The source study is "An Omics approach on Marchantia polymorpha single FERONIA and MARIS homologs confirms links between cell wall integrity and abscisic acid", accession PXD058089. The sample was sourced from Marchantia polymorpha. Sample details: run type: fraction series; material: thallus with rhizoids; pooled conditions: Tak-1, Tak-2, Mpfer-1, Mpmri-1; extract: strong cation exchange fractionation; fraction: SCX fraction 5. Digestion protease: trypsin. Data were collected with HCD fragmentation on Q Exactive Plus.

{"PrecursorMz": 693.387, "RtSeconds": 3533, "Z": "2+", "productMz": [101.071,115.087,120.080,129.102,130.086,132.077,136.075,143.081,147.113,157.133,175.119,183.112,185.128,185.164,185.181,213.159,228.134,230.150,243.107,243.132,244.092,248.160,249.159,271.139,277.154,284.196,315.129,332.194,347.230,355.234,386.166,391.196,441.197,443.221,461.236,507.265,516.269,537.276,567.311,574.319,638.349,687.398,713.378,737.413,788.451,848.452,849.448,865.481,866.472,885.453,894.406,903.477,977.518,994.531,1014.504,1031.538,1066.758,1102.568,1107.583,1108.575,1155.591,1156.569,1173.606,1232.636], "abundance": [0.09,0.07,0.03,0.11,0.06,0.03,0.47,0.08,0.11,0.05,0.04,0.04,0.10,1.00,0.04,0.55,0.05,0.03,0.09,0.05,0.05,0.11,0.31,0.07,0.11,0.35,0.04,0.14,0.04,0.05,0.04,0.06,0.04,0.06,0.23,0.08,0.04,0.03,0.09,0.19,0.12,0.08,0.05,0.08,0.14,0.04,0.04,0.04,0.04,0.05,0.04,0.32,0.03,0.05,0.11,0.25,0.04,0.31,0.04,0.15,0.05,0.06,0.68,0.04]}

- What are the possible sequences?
  VIAAQDTLIENAK
Match confidence: near certain

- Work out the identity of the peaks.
  147.113 -> y1; 332.194 -> y3; 461.236 -> y4; 574.319 -> y5; 687.398 -> y6; 788.451 -> y7; 903.477 -> y8; 1031.538 -> y9; 516.269 -> y9++; 1102.568 -> y10; 1173.606 -> y11; 213.159 -> b2; 284.196 -> b3; 355.234 -> b4; 129.102 -> y1-H2O; 130.086 -> y1-NH3; 443.221 -> y4-H2O; 885.453 -> y8-H2O; 1014.504 -> y9-NH3; 507.265 -> y9-H2O++; 1155.591 -> y11-H2O; 1156.569 -> y11-NH3; 185.164 -> a2; 115.087 -> int. AA-CO; 143.081 -> int. AA; 157.133 -> int. IA-CO; 185.128 -> int. IA; 243.132 -> int. IE; 244.092 -> int. QD; 271.139 -> int. AAQ; 315.129 -> int. AQD; 386.166 -> int. AAQD; 101.071 -> immonium Q

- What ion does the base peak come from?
  Peak at m/z 185.164, assigned a2: the first 2 residues (VI), charge 1+, minus CO.

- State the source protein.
  Adaptor AP-1 19 kDa protein (AXG93_1712s1030, A0A176W0E6), residues 264 to 276; the same sequence is also encoded elsewhere (other genes: 1).

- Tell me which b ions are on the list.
  b2, b3 and b4.